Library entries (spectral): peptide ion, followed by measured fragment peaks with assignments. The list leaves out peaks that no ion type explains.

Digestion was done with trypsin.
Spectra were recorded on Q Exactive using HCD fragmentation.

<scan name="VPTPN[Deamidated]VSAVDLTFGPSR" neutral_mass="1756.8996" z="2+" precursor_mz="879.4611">
<Mz>1460.739 730.873 1149.590 197.129 298.176 892.452 169.134 777.427 991.521 1561.787 199.108 829.923 175.119 1062.561 1248.660 870.451 312.156 772.392 213.087 781.399 664.342 416.225 510.258 563.297 171.113 201.123 1363.682 215.139 229.117 609.327 569.292</Mz>
<rel_int>1.000 0.792 0.769 0.613 0.593 0.454 0.397 0.385 0.357 0.340 0.336 0.334 0.305 0.302 0.280 0.251 0.245 0.233 0.222 0.221 0.219 0.205 0.201 0.183 0.182 0.157 0.155 0.151 0.131 0.123 0.123</rel_int>
<annotation>"y14" "y14 2+" "y11" "b2" "b3" "y8" "a2" "y7" "y9" "y15" "int(PT)" "y16 2+" "y1" "y10" "y12" "parent-H2O 2+" "int(PN[Deamidated]V)" "y15-H2O 2+" "int(PN[Deamidated])" "y15 2+" "y6" "y4" "b5" "y5" "int(AV)" "int(DL-CO)" "y13" "int(LT)" "int(DL)" "b6" "int(PN[Deamidated]VSAV)"</annotation>
</scan>
How sure: 99%

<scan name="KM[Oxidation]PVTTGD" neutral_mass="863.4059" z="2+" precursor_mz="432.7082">
<Mz>191.066 134.045 84.081 74.061 276.137 173.056 292.114 212.139 72.082 70.066 472.259 88.040 555.296 298.176 116.035 573.308 399.225 674.354 393.158 274.103 344.163</Mz>
<rel_int>1.000 0.988 0.551 0.457 0.198 0.177 0.172 0.172 0.166 0.154 0.147 0.144 0.114 0.101 0.100 0.083 0.082 0.061 0.061 0.061 0.052</rel_int>
<annotation>"y2" "y1" "imm K-NH3" "imm T" "b2" "y2-H2O" "y3" "b2-CH4SO" "imm V" "imm P" "b4" "imm D" "b5-H2O" "int(PVT)" "y1-H2O" "b5" "int(PVTT)" "b6" "y4" "y3-H2O" "int(M[Oxidation]PV)"</annotation>
</scan>
How sure: 90%

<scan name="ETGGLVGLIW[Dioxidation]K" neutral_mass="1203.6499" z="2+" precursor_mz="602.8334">
<Mz>86.097 747.443 327.131 974.568 440.214 365.182 478.267 129.103 147.113 203.103 348.155 213.087 231.097 84.045 84.082 102.056 159.092 130.086</Mz>
<rel_int>1.000 0.375 0.295 0.241 0.230 0.217 0.186 0.175 0.140 0.133 0.124 0.097 0.096 0.088 0.085 0.083 0.074 0.071</rel_int>
<annotation>"imm L/I" "y6" "b4-H2O" "y9" "b5-H2O" "y2" "y3" "y1-H2O" "y1" "a2" "y2-NH3" "b2-H2O" "b2" "imm E-H2O" "imm K-NH3" "a1" "imm W" "y1-NH3"</annotation>
</scan>
How sure: 90%

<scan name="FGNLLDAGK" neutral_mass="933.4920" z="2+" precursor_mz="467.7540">
<Mz>120.081 787.431 503.282 205.097 275.171 319.140 390.198 730.410 177.102 616.367 87.056 86.097 204.134 770.402 129.103 200.140 404.230 147.113 285.155 228.135 432.224 713.384 84.082 186.124 130.086 172.072 459.239</Mz>
<rel_int>1.000 0.216 0.184 0.177 0.169 0.141 0.135 0.119 0.109 0.096 0.091 0.083 0.075 0.061 0.051 0.047 0.038 0.037 0.028 0.024 0.022 0.020 0.019 0.019 0.017 0.016 0.013</rel_int>
<annotation>"imm F" "y8" "y5" "b2" "y3" "b3" "y4" "y7" "a2" "y6" "imm N" "imm L/I" "y2" "y8-NH3" "y1-H2O" "int(NL-CO)" "a4" "y1" "int(GNL)" "int(NL)" "b4" "y7-NH3" "imm K-NH3" "y2-H2O" "y1-NH3" "int(GN)" "parent-NH3 2+"</annotation>
</scan>
How sure: 99%